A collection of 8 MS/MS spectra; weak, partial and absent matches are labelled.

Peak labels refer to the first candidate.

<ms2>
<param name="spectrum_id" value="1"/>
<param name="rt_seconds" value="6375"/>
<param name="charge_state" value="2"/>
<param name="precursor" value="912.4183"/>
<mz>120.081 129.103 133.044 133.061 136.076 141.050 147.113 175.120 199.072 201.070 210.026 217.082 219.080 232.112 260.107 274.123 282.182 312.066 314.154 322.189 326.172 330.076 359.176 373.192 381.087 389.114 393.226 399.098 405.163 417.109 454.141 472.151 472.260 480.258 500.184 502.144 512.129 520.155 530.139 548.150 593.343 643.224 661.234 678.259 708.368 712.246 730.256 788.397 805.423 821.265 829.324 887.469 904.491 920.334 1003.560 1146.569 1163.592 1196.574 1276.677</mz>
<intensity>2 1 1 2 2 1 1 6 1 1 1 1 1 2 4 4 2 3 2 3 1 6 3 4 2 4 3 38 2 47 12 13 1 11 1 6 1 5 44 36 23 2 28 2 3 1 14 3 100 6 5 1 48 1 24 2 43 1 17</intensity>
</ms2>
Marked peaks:
m/z 120.081: immonium F
m/z 133.044: immonium C(cam)
m/z 175.120: y1
m/z 199.072: int. ES-H2O
m/z 201.070: int. SM-H2O
m/z 217.082: int. ES
m/z 219.080: int. SM
m/z 232.112: int. C(cam)V-CO
m/z 260.107: int. C(cam)V
m/z 274.123: int. LC(cam)
m/z 312.066: b3-H2O
m/z 322.189: y2
m/z 326.172: int. PDI
m/z 330.076: b3
m/z 359.176: int. C(cam)VV
m/z 373.192: int. LC(cam)V
m/z 389.114: a4
m/z 393.226: y3
m/z 399.098: b4-H2O
m/z 405.163: int. MLC(cam)
m/z 417.109: b4
m/z 472.260: int. LC(cam)VV
m/z 480.258: y4
m/z 520.155: a5
m/z 530.139: b5-H2O
m/z 548.150: b5
m/z 593.343: y5
m/z 643.224: b6-H2O
m/z 661.234: b6
m/z 708.368: y6
m/z 788.397: y7-NH3
m/z 805.423: y7
m/z 821.265: b7
m/z 887.469: y8-NH3
m/z 904.491: y8
m/z 920.334: b8
m/z 1003.560: y9
m/z 1146.569: y10-NH3
m/z 1163.592: y10
m/z 1276.677: y11
Best hit: C(pyrocam)GESMLC(cam)VVPDISAFR, uncertain, 40%; alternatively something unlisted, uncertain, 60%

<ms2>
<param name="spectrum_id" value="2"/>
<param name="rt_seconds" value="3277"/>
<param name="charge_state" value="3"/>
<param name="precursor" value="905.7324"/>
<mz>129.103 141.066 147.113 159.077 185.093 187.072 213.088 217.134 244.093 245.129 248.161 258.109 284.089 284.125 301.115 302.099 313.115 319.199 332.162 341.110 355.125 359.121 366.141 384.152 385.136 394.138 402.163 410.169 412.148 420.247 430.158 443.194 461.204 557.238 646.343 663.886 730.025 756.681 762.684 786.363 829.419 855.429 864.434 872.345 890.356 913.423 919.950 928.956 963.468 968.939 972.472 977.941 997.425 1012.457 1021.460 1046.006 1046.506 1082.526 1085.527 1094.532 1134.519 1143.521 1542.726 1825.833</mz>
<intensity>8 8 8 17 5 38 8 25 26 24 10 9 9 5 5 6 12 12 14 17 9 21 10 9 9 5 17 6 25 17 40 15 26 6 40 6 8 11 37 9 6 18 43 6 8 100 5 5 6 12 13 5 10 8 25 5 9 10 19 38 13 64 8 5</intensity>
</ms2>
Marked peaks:
m/z 129.103: y1-H2O
m/z 147.113: y1
m/z 159.077: a2
m/z 185.093: int. PS
m/z 187.072: b2
m/z 217.134: int. PF-CO
m/z 244.093: b3
m/z 245.129: int. PF
m/z 248.161: y2
m/z 284.089: int. EGD-H2O
m/z 284.125: int. DAP
m/z 302.099: int. EGD
m/z 319.199: y3
m/z 332.162: int. PFS
m/z 341.110: b4-H2O
m/z 359.121: b4
m/z 402.163: a5
m/z 412.148: b5-H2O
m/z 420.247: y4
m/z 430.158: b5
m/z 461.204: int. PFSE
m/z 646.343: y6
m/z 864.434: y17-H3PO4++
m/z 872.345: b9-H2O
m/z 890.356: b9
m/z 913.423: y17++
m/z 928.956: y18-H3PO4++
m/z 968.939: y18-H2O++
m/z 972.472: y19-H3PO4++
m/z 977.941: y18++
m/z 997.425: y9
m/z 1012.457: y19-H2O++
m/z 1021.460: y19++
m/z 1046.006: y20-H3PO4++
m/z 1046.506: y20-H3PO4++ isotope
m/z 1094.532: y21-H3PO4++
m/z 1134.519: y21-H2O++
m/z 1143.521: y21++
m/z 1825.833: y17
Best hit: GEGDAPFSEPGTTSTQRPSS(ph)PETATK, favoured, 80%; alternatively GEGDAPFSEPGTTSTQRPS(ph)SPETATK, outside chance, 15%
The peaks do not settle the modification site.
Protein match: Serine/arginine repetitive matrix protein 2 (SRRM2, Q9UQ35)

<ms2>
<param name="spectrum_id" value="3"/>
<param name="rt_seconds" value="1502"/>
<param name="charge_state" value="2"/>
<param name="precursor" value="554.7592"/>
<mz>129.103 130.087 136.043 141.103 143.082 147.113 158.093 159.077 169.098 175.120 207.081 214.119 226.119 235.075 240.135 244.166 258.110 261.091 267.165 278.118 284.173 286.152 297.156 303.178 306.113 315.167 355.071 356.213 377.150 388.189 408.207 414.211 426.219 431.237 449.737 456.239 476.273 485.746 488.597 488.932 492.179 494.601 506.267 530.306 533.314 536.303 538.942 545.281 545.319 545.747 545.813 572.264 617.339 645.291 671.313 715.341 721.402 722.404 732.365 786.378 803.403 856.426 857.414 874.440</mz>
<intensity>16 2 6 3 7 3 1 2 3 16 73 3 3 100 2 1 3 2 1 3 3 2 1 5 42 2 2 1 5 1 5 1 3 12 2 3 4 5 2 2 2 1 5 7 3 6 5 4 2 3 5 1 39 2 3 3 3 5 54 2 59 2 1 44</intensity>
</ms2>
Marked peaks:
m/z 136.043: a1
m/z 143.082: int. AA
m/z 158.093: y1-NH3
m/z 175.120: y1
m/z 207.081: a2
m/z 214.119: int. AAA
m/z 235.075: b2
m/z 258.110: int. AAD
m/z 278.118: a3
m/z 286.152: y2-NH3
m/z 297.156: int. SVQ-H2O
m/z 303.178: y2
m/z 306.113: b3
m/z 315.167: int. SVQ
m/z 377.150: b4
m/z 414.211: y3-NH3
m/z 431.237: y3
m/z 492.179: b5
m/z 530.306: y4
m/z 545.747: parent-H2O++
m/z 617.339: y5
m/z 715.341: y6-NH3
m/z 732.365: y6
m/z 786.378: y7-NH3
m/z 803.403: y7
m/z 856.426: y8-H2O
m/z 857.414: y8-NH3
m/z 874.440: y8
Best hit: M(diox)AAADSVQQR, probable, 85%; alternatively something unlisted, outside chance, 15%
Modifications: dioxidation on M1
Share of listed intensity explained: 81%
Protein match: Serine/arginine repetitive matrix protein 1 (SRRM1, Q8IYB3)
Residues the ladder does not order: M1-A2

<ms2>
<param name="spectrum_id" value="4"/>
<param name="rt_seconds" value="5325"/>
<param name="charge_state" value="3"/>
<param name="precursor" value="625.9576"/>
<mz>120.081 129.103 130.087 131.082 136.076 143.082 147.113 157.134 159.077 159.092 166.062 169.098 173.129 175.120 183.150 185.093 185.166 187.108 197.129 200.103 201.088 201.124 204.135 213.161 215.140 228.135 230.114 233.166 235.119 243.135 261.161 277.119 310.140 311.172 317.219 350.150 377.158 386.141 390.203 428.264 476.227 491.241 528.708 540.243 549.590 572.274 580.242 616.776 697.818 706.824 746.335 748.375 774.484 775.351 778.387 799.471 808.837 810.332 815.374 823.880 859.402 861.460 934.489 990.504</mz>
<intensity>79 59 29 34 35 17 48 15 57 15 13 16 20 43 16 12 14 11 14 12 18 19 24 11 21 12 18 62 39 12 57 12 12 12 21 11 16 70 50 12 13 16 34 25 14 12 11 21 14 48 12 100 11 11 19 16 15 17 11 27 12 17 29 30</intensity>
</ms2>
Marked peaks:
m/z 120.081: immonium F
m/z 129.103: y1-H2O
m/z 130.087: y1-NH3
m/z 131.082: a2
m/z 147.113: y1
m/z 159.077: b2
m/z 230.114: b3
m/z 317.219: y3
m/z 528.708: b11++
m/z 549.590: y15+++
m/z 572.274: y10++
m/z 697.818: y13-H2O++
m/z 706.824: y13++
m/z 775.351: y14++
m/z 808.837: b16++
m/z 815.374: y15-NH3++
m/z 823.880: y15++
m/z 859.402: y16++
Best hit: SAAPHPGDIGDFINEGLK, carrying a calcium ion in place of two protons (+37.947 Da) at an undetermined site, probable, 90%
Protein match: Cadherin-2 (CDH2, P19022)

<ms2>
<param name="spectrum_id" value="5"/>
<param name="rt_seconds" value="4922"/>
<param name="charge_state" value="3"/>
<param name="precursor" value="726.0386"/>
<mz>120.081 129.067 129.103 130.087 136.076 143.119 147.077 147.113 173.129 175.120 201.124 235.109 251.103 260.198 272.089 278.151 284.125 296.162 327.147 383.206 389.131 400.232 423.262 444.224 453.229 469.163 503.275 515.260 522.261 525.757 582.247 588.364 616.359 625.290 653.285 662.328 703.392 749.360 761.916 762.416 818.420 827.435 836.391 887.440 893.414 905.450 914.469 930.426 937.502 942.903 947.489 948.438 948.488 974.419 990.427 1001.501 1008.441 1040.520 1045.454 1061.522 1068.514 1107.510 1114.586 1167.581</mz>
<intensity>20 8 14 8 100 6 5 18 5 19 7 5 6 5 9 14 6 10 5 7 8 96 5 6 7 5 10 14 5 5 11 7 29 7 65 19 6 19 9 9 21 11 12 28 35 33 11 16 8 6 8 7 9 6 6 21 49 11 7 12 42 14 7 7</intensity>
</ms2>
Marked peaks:
m/z 129.103: y1-H2O
m/z 130.087: y1-NH3
m/z 136.076: immonium Y
m/z 147.113: y1
m/z 260.198: y2
m/z 278.151: int. PPT-H2O
m/z 296.162: int. PPT
m/z 327.147: b6++
m/z 423.262: y3
m/z 469.163: b4
m/z 522.261: b10-H2O++
m/z 582.247: b5
m/z 625.290: a6
m/z 653.285: b6
m/z 761.916: y14++
m/z 762.416: y14++ isotope
m/z 827.435: y7
m/z 914.469: y8
m/z 930.426: b9-H2O
m/z 937.502: y9-CH4SO
m/z 948.438: b9
m/z 1001.501: y9
m/z 1061.522: b10
m/z 1114.586: y10
Best hit: HC(cam)GNIAPPTIISSGSM(ox)LYIK picked at isotope +1, secure, 99%
Modifications: carbamidomethylation on C2 and oxidation on M16
Share of listed intensity explained: 38%
Protein match: Neuropilin-2 (NRP2, O60462)
Residues the ladder does not order: H1-N4, P7-T9, G14-L17

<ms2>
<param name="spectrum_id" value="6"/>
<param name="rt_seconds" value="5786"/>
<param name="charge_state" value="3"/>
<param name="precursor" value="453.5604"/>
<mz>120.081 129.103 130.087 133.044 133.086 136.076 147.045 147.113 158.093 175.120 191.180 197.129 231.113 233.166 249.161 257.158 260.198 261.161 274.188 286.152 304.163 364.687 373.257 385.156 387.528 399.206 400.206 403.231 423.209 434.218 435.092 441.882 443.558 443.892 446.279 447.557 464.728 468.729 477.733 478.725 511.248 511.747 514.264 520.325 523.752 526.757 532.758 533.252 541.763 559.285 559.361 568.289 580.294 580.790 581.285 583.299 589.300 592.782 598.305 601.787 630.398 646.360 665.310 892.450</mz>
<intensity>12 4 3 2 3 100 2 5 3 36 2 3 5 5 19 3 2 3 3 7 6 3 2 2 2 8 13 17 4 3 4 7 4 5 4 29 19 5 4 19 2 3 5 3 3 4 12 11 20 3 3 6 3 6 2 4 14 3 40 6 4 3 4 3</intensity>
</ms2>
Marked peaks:
m/z 136.076: immonium Y
m/z 158.093: y1-NH3
m/z 175.120: y1
m/z 249.161: a2
m/z 286.152: y2-H2O
m/z 304.163: y2
m/z 399.206: y10+++
m/z 403.231: y3
m/z 434.218: y7++
m/z 447.557: parent-H2O+++
m/z 468.729: y8-H2O++
m/z 477.733: y8++
m/z 532.758: y9-H2O++
m/z 533.252: y9-NH3++
m/z 541.763: y9++
m/z 589.300: y10-H2O++
m/z 598.305: y10++
Best hit: YLQSLLAEVER and a calcium ion in place of two protons (+37.947 Da), position not fixed by the fragments, probable, 90%
Protein match: Luc7-like protein 3 (LUC7L3, O95232)

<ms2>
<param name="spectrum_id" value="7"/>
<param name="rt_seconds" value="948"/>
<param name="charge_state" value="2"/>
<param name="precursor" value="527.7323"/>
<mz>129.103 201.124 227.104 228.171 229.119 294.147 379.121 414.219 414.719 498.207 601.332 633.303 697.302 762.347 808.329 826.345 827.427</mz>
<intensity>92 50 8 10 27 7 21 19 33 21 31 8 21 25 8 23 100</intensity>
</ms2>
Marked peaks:
m/z 129.103: y1-H2O
m/z 201.124: a2
m/z 229.119: b2
m/z 498.207: y4
m/z 697.302: y6
m/z 808.329: y7-H2O
m/z 826.345: y7
Best hit: VEEAQGMM(diox)K, outside chance, 20%; alternatively VEEAQGM(diox)MK, outside chance, 15%; alternatively something unlisted, favoured, 65%
The peaks do not settle the modification site.

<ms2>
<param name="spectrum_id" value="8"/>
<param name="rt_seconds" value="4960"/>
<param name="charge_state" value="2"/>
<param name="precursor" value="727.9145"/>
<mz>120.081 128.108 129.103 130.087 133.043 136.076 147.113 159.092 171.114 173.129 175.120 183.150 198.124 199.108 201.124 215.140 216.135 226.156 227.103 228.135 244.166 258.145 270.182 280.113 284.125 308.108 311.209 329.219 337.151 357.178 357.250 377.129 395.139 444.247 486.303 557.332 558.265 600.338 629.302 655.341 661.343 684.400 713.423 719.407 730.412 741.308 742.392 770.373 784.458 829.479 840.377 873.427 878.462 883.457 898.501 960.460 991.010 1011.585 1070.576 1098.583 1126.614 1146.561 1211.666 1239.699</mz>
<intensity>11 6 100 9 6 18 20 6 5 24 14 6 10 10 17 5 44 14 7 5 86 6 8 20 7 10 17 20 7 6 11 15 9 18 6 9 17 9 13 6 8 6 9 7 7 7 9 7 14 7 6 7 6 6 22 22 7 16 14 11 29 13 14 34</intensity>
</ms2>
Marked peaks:
m/z 129.103: y1-H2O
m/z 130.087: y1-NH3
m/z 147.113: y1
m/z 215.140: a2
m/z 226.156: y2-H2O
m/z 244.166: y2
m/z 357.178: b3
m/z 444.247: y4
m/z 557.332: y5
m/z 1011.585: b9
m/z 1211.666: b11
Best hit: IENVETLVLQ(deam)APK, uncertain, 45%; alternatively IDQKAVDSQILPK, outside chance, 25%; alternatively something unlisted, outside chance, 30%
Different peptides fit this precursor.

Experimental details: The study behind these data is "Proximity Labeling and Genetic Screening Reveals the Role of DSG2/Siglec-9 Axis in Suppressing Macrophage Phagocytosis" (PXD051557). The sample was obtained from Homo sapiens. For digestion, trypsin was used. Which instrument and fragmentation? Q Exactive and HCD.